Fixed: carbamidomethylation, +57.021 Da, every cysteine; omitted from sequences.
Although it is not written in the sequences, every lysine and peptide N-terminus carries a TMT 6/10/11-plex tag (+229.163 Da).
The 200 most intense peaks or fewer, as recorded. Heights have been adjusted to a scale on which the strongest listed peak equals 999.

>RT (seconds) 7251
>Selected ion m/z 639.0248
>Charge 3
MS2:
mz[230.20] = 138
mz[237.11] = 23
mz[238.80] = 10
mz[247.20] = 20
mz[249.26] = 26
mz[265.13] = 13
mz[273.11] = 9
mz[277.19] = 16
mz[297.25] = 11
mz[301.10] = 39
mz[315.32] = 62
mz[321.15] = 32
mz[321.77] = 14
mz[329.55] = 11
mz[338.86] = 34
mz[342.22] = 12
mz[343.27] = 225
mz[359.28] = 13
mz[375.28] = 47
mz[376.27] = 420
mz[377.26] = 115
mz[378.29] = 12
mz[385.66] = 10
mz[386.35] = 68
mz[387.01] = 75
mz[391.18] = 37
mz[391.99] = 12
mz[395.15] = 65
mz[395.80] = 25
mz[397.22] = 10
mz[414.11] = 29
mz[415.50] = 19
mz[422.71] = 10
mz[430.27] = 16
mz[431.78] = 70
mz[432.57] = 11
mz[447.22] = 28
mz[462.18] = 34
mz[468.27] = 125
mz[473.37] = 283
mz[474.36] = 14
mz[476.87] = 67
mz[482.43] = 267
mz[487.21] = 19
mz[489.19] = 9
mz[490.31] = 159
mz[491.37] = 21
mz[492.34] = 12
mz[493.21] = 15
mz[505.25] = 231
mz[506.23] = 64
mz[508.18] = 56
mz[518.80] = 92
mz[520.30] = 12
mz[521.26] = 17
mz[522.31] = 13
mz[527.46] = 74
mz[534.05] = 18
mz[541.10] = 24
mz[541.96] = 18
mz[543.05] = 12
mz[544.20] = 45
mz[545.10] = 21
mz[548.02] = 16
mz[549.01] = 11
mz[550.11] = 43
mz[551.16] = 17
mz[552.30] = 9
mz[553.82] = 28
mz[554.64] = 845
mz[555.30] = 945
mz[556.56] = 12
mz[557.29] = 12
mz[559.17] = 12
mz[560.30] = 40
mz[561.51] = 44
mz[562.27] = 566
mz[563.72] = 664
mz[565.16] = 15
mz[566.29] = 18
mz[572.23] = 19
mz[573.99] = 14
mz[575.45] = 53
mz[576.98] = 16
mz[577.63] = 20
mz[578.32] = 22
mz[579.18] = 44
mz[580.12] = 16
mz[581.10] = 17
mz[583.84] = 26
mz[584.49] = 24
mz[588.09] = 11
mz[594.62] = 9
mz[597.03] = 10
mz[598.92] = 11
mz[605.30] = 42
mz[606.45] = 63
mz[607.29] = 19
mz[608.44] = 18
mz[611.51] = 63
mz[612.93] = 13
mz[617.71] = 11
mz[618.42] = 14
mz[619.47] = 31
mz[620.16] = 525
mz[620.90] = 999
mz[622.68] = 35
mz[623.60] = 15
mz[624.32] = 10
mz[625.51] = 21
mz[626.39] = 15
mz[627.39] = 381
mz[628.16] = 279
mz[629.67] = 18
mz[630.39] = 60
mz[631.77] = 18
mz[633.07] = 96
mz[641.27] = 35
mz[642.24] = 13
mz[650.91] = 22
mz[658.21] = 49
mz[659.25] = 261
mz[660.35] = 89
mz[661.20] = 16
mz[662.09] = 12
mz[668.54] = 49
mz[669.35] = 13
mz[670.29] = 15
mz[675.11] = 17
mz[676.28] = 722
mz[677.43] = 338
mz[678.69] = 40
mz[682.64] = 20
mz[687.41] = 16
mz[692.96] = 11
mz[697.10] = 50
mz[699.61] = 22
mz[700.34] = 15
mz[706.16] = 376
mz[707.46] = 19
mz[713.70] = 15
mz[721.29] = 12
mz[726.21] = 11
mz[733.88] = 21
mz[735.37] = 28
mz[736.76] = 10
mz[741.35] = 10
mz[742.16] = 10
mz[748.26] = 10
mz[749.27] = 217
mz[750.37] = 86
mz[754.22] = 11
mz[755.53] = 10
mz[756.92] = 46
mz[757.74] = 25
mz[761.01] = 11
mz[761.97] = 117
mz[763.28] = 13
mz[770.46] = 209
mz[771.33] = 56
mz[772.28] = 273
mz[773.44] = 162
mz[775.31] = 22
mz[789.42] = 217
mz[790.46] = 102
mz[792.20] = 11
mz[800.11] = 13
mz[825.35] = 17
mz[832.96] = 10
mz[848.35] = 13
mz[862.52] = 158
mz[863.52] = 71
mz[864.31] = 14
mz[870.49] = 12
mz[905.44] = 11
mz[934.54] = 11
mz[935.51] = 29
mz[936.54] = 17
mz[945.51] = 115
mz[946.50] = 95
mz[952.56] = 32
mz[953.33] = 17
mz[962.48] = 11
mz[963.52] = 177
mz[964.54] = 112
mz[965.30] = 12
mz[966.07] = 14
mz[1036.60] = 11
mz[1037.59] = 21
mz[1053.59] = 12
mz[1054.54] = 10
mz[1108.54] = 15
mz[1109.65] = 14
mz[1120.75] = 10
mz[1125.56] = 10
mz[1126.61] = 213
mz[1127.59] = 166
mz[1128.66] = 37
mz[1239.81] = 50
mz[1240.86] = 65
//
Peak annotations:
- 376.27: y(1)
- 505.25: y(2)
- 562.27: y(3)
- 676.28: y(4)
- 789.42: y(5)
- 952.56: y(6)
- 476.87: y(6)++
- 583.84: y(8)++
- 579.18: b(3)
- 749.27: b(5)
- 862.52: b(6)
- 431.78: b(6)++
- 963.52: b(7)
- 482.43: b(7)++
- 1126.61: b(8)
- 563.72: b(8)++
- 620.16: b(9)++
- 706.16: b(11)++
- 770.46: b(12)++
- 659.25: y(4)-NH3
- 945.51: b(7)-H2O
- 473.37: b(7)-H2O++
- 554.64: b(8)-H2O++
- 633.07: precursor-H2O+++
- 377.26: y(1) isotope
- 506.23: y(2) isotope
- 580.12: b(3) isotope
- 660.35: y(4)-NH3 isotope
- 790.46: y(5) isotope
- 863.52: b(6) isotope
- 964.54: b(7) isotope
- 1127.59: b(8) isotope
Top hit: EGYGILTYINGEK, probability 0.99
Modified residues: only the fixed ones | Elemental formula: C82[13C]8H141N17[15N]2O26 | Precursor mass error: +1.1 ppm | Explained intensity: 49% | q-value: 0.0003 | From protein: Phosphatidylinositol-4-phosphate 5-kinase (PAPYR_4355, A0ABQ8UMC9) | Protein's organism: Paratrimastix pyriformis | Precursor neutral mass: 1914.053 Da

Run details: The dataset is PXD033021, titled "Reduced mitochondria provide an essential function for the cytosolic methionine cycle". Species sampled: Paratrimastix pyriformis. Experimental condition: material: cells; tmt channels: differential centrifugation subcellular fractions (LOPIT). Peptides were generated by digestion with trypsin. MS/MS on Orbitrap Fusion, fragmentation by CID. Expect fragment mass errors of up to 0.5 m/z.